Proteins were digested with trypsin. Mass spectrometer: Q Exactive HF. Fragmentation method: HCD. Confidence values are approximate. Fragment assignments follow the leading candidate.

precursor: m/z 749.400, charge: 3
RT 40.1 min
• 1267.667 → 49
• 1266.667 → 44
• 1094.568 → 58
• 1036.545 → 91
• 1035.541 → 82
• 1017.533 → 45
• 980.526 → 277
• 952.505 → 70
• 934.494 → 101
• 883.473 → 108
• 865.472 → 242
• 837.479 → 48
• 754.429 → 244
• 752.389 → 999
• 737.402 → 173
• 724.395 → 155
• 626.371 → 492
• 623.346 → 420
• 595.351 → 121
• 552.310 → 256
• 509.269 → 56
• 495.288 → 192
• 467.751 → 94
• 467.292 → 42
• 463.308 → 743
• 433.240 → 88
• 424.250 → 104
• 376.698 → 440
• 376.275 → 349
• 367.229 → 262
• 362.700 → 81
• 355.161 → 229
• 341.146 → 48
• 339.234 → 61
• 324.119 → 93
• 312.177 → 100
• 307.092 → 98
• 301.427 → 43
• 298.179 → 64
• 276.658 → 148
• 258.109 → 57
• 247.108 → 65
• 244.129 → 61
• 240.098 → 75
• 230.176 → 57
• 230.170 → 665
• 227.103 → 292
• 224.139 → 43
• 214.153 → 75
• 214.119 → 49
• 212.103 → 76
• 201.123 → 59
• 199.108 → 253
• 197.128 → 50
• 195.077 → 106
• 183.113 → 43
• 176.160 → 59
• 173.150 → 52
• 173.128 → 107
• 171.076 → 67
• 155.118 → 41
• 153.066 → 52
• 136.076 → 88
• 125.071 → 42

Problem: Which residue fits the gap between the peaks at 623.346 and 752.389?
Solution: Gap 129.043: glutamate (E), residue mass 129.043.

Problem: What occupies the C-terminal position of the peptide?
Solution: Lysine, written K.

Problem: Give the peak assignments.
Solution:
ion	m/z
y1	376.275
y2	463.308
y3	626.371
y4	754.429
y5	883.473
y6	980.526
y7	1094.568
b1	367.229
b2	424.250
b3	495.288
b4	552.310
b4++	276.658
b5	623.346
b5++	312.177
b6	752.389
b6++	376.698
b7	865.472
b7++	433.240
b8	952.505
b11	1266.667
y4-NH3	737.402
b8-H2O	934.494
b8-H2O++	467.751
b9-H2O	1035.541
a1	339.234
a3	467.292
a5	595.351
a6	724.395
a7	837.479
IS-CO internal	173.128
IS-H2O internal	183.113
PE-CO internal	199.108
IS internal	201.123
NP internal	212.103
VN internal	214.119
PE internal	227.103
EQ-H2O internal	240.098
EQ internal	258.109
NPE internal	341.146
PEQ internal	355.161
immonium Y	136.076
tag ion	230.170
b9-H2O 13C	1036.545
b11 13C	1267.667

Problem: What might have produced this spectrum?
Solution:
- [+229.1629]-HGAGAEISTVNPEQYSK[+229.1629] - 99%

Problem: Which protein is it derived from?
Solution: Phosphatidylinositol 5-phosphate 4-kinase type-2 alpha (Pip4k2a, O70172), residues 379 to 395; number of other genes with the same peptide: 1.

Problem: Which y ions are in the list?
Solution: y1, y2, y3, y4, y5, y6 and y7.

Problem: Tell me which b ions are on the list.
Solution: b1, b2, b3, b4, b5, b6, b7, b8 and b11.

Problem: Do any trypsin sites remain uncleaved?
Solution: Count: 0.